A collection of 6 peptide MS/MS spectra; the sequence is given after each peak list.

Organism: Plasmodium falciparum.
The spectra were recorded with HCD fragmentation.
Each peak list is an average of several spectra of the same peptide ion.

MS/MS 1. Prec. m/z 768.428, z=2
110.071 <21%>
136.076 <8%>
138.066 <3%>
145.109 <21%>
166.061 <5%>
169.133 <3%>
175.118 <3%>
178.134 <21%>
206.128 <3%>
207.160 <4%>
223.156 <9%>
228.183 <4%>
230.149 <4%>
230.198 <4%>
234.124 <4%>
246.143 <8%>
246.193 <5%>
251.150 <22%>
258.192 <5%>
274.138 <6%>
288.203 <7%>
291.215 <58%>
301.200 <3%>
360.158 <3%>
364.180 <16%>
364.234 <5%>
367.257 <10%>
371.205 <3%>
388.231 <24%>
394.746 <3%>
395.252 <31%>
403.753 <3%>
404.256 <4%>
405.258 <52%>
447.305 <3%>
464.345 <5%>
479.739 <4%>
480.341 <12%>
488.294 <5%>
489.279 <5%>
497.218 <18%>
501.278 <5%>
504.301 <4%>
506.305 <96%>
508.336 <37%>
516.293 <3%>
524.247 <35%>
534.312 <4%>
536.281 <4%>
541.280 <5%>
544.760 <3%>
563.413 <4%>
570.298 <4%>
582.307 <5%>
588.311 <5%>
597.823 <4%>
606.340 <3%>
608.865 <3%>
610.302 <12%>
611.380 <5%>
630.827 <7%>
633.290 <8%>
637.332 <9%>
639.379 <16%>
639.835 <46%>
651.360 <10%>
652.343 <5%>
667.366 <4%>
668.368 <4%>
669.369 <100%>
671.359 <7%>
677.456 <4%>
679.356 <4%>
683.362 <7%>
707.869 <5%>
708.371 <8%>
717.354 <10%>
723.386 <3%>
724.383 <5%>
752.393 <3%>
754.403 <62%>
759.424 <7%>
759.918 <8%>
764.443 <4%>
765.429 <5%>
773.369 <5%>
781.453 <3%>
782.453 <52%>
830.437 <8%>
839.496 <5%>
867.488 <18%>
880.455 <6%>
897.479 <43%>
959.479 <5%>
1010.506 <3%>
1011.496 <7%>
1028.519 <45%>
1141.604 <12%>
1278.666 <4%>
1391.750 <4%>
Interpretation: (itraq4)-LHLMDIYTNK(itraq4)
Confidence in the match: confident, 99%
Bonds covered: 9 of 9; Order taken from the database: none
Peak labels: 291.215 y_1 +K(itraq4); 405.258 y_2 +N; 506.305 y_3 +T; 669.369 y_4 +Y; 782.453 y_5 +I; 897.479 y_6 +D; 1028.519 y_7 +M; 1141.604 y_8 +L; 1278.666 y_9 +H; 639.835 y_9²⁺; 258.192 b_1 +(itraq4)-L; 395.252 b_2 +H; 508.336 b_3 +L; 639.379 b_4 +M; 754.403 b_5 +D; 867.488 b_6 +I; 388.231 y_2-NH3; 488.294 y_3-H2O; 489.279 y_3-NH3; 651.360 y_4-H2O; 652.343 y_4-NH3; 764.443 y_5-H2O; 765.429 y_5-NH3; 880.455 y_6-NH3; 1010.506 y_7-H2O; 1011.496 y_7-NH3; 630.827 y_9-H2O²⁺; 230.198 a_1; 367.257 a_2; 480.341 a_3; 611.380 a_4; 839.496 a_6; 759.424 prec-H2O²⁺; 759.918 prec-NH3²⁺; 223.156 internal HL-CO; 251.150 internal HL; 360.158 internal LMD; 497.218 internal HLMD; 110.071 immonium H; 136.076 immonium Y; 145.109 intact tag

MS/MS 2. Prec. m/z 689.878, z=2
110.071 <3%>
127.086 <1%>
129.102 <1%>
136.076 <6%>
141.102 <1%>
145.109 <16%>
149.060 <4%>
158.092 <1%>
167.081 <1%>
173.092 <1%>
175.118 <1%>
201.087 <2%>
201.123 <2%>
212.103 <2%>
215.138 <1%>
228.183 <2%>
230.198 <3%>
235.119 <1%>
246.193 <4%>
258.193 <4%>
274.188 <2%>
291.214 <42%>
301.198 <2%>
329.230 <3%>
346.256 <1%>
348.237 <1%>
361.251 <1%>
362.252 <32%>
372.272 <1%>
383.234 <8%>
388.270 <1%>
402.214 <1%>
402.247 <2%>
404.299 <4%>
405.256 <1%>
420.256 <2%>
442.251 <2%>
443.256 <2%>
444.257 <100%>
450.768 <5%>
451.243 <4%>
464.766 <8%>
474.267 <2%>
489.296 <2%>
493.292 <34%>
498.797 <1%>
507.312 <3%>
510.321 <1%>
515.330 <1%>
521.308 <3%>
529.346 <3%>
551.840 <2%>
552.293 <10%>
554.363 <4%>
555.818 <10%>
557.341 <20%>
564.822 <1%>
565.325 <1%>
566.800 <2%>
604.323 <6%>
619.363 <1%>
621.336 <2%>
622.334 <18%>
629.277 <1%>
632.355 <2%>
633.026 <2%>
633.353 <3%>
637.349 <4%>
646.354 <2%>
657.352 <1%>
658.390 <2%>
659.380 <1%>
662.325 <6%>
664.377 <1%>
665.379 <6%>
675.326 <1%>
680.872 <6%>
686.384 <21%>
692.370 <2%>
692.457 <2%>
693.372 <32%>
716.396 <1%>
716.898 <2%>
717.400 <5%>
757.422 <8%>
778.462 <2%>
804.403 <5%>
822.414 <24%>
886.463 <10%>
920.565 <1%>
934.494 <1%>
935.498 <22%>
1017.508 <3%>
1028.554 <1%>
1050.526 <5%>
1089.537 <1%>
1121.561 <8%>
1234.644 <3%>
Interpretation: (itraq4)-IADIEAEMAK(itraq4)
Confidence in the match: confident, 99%
Bonds covered: 9 of 9; Order taken from the database: none
Peak labels: 291.214 y_1 +K(itraq4); 362.252 y_2 +A; 493.292 y_3 +M; 622.334 y_4 +E; 693.372 y_5 +A; 822.414 y_6 +E; 935.498 y_7 +I; 1050.526 y_8 +D; 1121.561 y_9 +A; 258.193 b_1 +(itraq4)-I; 329.230 b_2 +A; 444.257 b_3 +D; 557.341 b_4 +I; 686.384 b_5 +E; 757.422 b_6 +A; 886.463 b_7 +E; 1017.508 b_8 +M; 274.188 y_1-NH3; 604.323 y_4-H2O; 804.403 y_6-H2O; 230.198 a_1; 529.346 a_4; 658.390 a_5; 680.872 prec-H2O²⁺; 173.092 internal EA-CO; 201.087 internal EA; 145.109 intact tag

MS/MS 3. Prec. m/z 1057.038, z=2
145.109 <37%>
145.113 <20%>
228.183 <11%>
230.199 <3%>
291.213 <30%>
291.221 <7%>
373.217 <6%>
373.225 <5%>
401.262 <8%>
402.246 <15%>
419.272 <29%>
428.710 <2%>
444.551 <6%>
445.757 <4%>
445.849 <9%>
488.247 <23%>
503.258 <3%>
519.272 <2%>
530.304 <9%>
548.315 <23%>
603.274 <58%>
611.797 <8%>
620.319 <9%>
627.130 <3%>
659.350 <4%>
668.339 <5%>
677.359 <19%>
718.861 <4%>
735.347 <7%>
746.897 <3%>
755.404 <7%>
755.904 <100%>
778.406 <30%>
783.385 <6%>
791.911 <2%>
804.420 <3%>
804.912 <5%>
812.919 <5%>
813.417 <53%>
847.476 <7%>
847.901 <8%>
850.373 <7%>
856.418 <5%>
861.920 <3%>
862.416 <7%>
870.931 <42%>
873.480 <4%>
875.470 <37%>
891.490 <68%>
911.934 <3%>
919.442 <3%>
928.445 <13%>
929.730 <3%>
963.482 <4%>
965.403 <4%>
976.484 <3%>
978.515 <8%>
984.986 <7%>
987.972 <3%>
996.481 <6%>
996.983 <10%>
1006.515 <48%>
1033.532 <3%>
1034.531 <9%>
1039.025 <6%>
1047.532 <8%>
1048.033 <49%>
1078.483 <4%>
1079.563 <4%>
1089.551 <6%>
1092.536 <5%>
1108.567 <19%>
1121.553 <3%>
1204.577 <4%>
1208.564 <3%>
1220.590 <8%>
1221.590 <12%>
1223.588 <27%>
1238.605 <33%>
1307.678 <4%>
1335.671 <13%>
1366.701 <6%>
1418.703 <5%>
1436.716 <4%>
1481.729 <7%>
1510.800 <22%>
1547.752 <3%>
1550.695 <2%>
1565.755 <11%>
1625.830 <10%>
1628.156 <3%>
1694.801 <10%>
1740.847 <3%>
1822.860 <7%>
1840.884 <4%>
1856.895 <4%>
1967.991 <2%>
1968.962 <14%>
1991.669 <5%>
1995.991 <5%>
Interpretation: (itraq4)-IDDDK(itraq4)MTDLTEEQK(itraq4)
Confidence in the match: confident, 99%
Bonds covered: 12 of 13; Order taken from the database: T7-D8
Peak labels: 291.213 y_1 +K(itraq4); 419.272 y_2 +Q; 548.315 y_3 +E; 677.359 y_4 +E; 778.406 y_5 +T; 891.490 y_6 +L; 1238.605 y_9 +MTD; 1510.800 y_10 +K(itraq4); 755.904 y_10²⁺; 1625.830 y_11 +D; 813.417 y_11²⁺; 1740.847 y_12 +D; 870.931 y_12²⁺; 928.445 y_13²⁺ +D; 373.217 b_2 +(itraq4)-ID; 488.247 b_3 +D; 603.274 b_4 +D; 875.470 b_5 +K(itraq4); 1006.515 b_6 +M; 611.797 b_8²⁺ +TD; 1335.671 b_9 +L; 668.339 b_9²⁺; 1436.716 b_10 +T; 718.861 b_10²⁺; 1565.755 b_11 +E; 783.385 b_11²⁺; 1694.801 b_12 +E; 847.901 b_12²⁺; 1822.860 b_13 +Q; 911.934 b_13²⁺; 401.262 y_2-H2O; 402.246 y_2-NH3; 530.304 y_3-H2O; 659.350 y_4-H2O; 873.480 y_6-H2O; 1220.590 y_9-H2O; 746.897 y_10-H2O²⁺; 861.920 y_12-H2O²⁺; 862.416 y_12-NH3²⁺; 919.442 y_13-H2O²⁺; 1089.551 b_7-H2O; 1204.577 b_8-H2O; 1418.703 b_10-H2O; 1547.752 b_11-H2O; 230.199 a_1; 847.476 a_5; 978.515 a_6; 1307.678 a_9; 1048.033 prec-H2O²⁺; 503.258 internal DDK(itraq4); 519.272 internal DK(itraq4)M; 620.319 internal DK(itraq4)MT; 145.109 intact tag

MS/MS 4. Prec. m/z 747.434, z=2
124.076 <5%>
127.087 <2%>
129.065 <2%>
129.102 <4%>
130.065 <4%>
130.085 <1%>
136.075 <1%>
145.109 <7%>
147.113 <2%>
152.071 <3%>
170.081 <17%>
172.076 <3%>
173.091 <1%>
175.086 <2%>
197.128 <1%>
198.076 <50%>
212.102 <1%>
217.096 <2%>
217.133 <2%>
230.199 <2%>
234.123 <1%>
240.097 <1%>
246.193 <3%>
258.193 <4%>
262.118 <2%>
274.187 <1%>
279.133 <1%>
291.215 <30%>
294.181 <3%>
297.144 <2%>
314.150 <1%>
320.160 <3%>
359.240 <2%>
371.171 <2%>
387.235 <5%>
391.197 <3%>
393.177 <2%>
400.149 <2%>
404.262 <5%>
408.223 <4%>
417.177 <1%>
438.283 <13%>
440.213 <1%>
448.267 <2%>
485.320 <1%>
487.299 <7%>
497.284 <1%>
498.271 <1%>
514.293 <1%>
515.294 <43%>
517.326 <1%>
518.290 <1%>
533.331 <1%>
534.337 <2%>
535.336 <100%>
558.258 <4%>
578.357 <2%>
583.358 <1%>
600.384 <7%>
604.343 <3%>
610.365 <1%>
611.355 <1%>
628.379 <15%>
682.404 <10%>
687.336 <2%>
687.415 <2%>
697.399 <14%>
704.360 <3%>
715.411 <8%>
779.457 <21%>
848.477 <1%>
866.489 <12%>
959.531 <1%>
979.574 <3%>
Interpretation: (itraq4)-IEQLSPFPFK(itraq4)
Confidence in the match: confident, 99%
Bonds covered: 9 of 9; Order taken from the database: none
Peak labels: 291.215 y_1 +K(itraq4); 438.283 y_2 +F; 535.336 y_3 +P; 682.404 y_4 +F; 779.457 y_5 +P; 866.489 y_6 +S; 979.574 y_7 +L; 258.193 b_1 +(itraq4)-I; 387.235 b_2 +E; 515.294 b_3 +Q; 628.379 b_4 +L; 715.411 b_5 +S; 959.531 b_7 +PF; 274.187 y_1-NH3; 517.326 y_3-H2O; 848.477 y_6-H2O; 497.284 b_3-H2O; 498.271 b_3-NH3; 610.365 b_4-H2O; 611.355 b_4-NH3; 697.399 b_5-H2O; 230.199 a_1; 359.240 a_2; 487.299 a_3; 600.384 a_4; 687.415 a_5; 145.109 intact tag

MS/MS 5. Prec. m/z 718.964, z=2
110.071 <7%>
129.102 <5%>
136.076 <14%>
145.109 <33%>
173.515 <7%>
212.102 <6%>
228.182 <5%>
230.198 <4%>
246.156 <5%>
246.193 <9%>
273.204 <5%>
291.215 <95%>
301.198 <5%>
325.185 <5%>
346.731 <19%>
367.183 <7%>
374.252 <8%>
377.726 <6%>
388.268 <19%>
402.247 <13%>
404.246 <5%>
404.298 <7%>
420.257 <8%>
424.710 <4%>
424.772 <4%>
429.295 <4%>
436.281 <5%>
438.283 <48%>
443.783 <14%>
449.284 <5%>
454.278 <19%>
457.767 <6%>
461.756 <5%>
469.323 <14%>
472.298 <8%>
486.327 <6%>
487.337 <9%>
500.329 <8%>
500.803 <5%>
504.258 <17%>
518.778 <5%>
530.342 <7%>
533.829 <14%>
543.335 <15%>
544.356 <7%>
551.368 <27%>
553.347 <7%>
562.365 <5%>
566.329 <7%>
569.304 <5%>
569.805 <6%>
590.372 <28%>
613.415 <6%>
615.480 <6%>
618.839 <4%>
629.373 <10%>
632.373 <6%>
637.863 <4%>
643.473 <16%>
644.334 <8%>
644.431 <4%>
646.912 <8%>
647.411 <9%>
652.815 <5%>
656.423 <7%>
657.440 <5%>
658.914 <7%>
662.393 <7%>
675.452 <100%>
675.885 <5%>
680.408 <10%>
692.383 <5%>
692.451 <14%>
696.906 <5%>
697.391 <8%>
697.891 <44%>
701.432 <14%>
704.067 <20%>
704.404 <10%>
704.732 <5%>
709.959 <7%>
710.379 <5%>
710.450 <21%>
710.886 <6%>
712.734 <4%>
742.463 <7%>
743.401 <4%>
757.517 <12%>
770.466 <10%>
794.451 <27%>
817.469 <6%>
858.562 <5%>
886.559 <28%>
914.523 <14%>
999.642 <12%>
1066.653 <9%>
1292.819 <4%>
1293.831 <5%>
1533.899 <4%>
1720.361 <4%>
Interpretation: (itraq4)-IIK(itraq4)NEIFK(itraq4)
Confidence in the match: confident, 99%
Bonds covered: 7 of 7; Order taken from the database: none
Peak labels: 291.215 y_1 +K(itraq4); 438.283 y_2 +F; 551.368 y_3 +I; 680.408 y_4 +E; 794.451 y_5 +N; 1066.653 y_6 +K(itraq4); 533.829 y_6²⁺; 590.372 y_7²⁺ +I; 643.473 b_3 +(itraq4)-IIK(itraq4); 757.517 b_4 +N; 886.559 b_5 +E; 443.783 b_5²⁺; 999.642 b_6 +I; 500.329 b_6²⁺; 273.204 y_1-H2O; 662.393 y_4-H2O; 230.198 a_1; 615.480 a_3; 858.562 a_5; 709.959 prec-H2O²⁺; 710.450 prec-NH3²⁺; 629.373 internal IK(itraq4)NE; 145.109 intact tag

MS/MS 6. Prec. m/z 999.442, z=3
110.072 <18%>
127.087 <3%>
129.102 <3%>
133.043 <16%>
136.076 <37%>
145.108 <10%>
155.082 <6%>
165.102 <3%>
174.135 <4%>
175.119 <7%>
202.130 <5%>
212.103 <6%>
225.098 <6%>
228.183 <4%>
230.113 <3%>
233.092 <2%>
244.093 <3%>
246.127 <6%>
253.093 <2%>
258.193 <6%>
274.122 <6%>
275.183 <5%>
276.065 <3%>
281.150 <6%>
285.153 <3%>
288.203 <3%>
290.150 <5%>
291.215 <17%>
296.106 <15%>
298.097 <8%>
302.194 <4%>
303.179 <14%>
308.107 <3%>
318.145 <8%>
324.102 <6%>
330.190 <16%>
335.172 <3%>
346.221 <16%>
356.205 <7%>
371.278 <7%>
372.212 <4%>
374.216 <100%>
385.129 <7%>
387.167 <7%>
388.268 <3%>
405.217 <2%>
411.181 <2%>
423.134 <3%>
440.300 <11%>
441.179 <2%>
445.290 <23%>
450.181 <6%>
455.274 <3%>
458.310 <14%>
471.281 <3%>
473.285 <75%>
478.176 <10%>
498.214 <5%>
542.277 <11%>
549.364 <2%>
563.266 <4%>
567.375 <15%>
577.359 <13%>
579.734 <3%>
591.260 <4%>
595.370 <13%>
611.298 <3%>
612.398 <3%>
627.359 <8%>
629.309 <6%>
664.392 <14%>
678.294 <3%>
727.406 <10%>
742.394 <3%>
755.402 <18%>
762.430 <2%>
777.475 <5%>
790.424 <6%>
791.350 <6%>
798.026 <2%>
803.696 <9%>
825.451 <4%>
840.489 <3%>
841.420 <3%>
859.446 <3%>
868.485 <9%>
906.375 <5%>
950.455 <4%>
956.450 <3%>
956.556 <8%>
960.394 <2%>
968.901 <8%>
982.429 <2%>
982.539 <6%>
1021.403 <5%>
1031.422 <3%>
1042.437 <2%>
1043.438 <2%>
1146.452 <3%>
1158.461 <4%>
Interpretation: (itraq4)-GTAVPGYC(cam)LSTHDDK(itraq4)NEC(cam)DFC(cam)YV
Confidence in the match: fairly confident, 90%
Bonds covered: 9 of 22; Order taken from the database: P5-G6, L9-F20, Y22-V23
Peak labels: 281.150 y_2 +YV; 441.179 y_3 +C(cam); 202.130 b_1 +(itraq4)-G; 303.179 b_2 +T; 374.216 b_3 +A; 473.285 b_4 +V; 627.359 b_6 +PG; 790.424 b_7 +Y; 950.455 b_8 +C(cam); 356.205 b_3-H2O; 455.274 b_4-H2O; 174.135 a_1; 275.183 a_2; 346.221 a_3; 445.290 a_4; 762.430 a_7; 318.145 internal PGY; 423.134 internal C(cam)DF; 478.176 internal PGYC(cam); 591.260 internal PGYC(cam)L; 678.294 internal PGYC(cam)LS; 110.072 immonium H; 133.043 immonium C(cam); 136.076 immonium Y; 145.108 intact tag